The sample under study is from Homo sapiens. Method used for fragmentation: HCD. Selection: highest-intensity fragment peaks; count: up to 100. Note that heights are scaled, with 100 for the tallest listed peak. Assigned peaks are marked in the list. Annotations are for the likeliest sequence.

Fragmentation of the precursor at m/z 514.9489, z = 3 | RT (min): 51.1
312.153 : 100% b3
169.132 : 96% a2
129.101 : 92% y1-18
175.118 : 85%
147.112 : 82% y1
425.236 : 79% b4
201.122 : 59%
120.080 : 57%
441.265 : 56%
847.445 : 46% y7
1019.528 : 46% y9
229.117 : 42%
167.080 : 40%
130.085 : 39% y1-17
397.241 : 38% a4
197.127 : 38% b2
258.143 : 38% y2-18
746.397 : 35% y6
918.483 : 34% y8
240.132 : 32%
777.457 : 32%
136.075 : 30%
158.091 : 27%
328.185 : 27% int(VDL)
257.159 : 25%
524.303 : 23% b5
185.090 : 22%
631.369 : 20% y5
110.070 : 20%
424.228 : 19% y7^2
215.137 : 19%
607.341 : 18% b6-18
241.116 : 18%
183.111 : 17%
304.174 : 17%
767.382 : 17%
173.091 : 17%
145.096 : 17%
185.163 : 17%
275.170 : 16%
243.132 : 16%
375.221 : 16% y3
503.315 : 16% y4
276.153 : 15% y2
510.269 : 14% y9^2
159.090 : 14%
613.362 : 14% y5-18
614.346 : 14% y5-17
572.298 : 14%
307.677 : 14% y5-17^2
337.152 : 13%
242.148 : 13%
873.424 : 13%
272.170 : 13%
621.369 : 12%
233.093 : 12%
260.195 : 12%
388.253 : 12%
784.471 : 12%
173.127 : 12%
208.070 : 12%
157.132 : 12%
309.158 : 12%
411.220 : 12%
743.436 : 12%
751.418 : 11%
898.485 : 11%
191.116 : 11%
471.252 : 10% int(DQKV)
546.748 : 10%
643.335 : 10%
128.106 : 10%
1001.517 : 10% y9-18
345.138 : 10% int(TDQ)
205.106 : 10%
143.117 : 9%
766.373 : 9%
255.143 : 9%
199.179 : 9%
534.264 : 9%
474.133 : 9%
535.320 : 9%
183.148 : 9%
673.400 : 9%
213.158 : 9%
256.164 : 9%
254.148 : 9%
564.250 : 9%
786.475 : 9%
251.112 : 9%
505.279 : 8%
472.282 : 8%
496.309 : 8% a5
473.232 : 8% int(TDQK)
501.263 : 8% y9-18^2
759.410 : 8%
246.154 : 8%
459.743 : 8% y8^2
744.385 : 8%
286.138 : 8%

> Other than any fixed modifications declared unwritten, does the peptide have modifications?
No modification to report.

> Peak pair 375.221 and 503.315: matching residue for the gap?
Spacing 128.094 -> lysine (K), residue mass 128.095.

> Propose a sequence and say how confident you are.
1. PVDLVTATDQKVEK, 99%

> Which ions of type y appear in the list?
y1, y2, y3, y4, y5, y6, y7, y8 and y9.

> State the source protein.
Inositol monophosphatase 1 (IMPA1, P29218), residues 39 to 52.

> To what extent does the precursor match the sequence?
With a calculated m/z of 514.9506, the error comes to -3.4 ppm.